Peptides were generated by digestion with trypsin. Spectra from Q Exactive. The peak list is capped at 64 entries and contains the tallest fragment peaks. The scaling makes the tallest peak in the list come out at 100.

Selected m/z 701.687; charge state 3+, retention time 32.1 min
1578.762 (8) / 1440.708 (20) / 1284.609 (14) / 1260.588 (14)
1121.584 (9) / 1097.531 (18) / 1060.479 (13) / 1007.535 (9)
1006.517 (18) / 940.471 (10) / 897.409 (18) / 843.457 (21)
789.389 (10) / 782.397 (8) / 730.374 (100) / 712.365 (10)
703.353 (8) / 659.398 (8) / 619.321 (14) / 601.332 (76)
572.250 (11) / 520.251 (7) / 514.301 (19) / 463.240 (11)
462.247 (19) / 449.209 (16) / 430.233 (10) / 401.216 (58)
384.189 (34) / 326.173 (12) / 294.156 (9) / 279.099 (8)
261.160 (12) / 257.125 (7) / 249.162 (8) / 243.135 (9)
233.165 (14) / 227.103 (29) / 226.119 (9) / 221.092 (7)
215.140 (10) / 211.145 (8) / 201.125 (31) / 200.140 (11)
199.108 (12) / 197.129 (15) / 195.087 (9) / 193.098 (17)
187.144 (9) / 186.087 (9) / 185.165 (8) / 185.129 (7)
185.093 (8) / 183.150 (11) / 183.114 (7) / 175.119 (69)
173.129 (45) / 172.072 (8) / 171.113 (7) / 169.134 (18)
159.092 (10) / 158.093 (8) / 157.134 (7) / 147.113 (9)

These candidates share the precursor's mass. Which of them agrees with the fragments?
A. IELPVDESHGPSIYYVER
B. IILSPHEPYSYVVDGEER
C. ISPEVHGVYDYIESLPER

It's C: ISPEVHGVYDYIESLPER.

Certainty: very strong, 99%
Assignments: {"y1-NH3": 158.093, "a2": 173.129, "y1": 175.119, "b2-H2O": 183.114, "internal LP-CO": 183.150, "internal SP": 185.093, "internal HG": 195.087, "internal PE-CO": 199.108, "b2": 201.125, "internal LP": 211.145, "internal IE-CO": 215.140, "internal PE": 227.103, "internal IE": 243.135, "internal YD": 279.099, "internal VHG": 294.156, "internal PEV": 326.173, "y3-NH3": 384.189, "y3": 401.216, "y4": 514.301, "internal PEVHG": 520.251, "y5": 601.332, "internal PEVHGV": 619.321, "y6-H2O": 712.365, "y6": 730.374, "y13^2": 789.389, "y7": 843.457, "y8": 1006.517, "b10": 1097.531, "b11": 1260.588, "y10": 1284.609, "y12": 1440.708}